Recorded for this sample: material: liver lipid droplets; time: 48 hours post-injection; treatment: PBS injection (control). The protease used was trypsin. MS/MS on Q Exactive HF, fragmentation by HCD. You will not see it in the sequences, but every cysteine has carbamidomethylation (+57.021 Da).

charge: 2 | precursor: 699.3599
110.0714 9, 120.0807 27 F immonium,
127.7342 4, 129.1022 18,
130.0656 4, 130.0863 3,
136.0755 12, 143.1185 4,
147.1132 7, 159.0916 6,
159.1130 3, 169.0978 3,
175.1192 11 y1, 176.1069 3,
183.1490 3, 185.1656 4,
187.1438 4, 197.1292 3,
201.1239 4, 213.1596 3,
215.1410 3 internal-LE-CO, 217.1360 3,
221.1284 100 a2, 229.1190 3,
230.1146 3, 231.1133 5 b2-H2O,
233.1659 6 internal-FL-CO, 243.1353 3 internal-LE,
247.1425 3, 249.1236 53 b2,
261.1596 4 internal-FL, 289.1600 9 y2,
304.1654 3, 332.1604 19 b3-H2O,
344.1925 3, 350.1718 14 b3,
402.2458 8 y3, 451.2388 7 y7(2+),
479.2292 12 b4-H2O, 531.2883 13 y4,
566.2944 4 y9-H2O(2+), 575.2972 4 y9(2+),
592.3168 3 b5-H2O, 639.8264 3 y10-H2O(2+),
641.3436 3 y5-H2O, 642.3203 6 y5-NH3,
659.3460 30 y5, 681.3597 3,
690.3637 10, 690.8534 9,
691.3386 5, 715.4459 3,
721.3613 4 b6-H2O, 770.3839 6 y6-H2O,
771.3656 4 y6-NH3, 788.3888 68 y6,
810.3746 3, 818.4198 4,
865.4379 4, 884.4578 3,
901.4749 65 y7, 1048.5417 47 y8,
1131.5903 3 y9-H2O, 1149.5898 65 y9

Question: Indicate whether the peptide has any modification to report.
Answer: No modifications to list.

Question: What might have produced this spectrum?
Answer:
- TFTFLEQEINR [0.99]

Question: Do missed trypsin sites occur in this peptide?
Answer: None.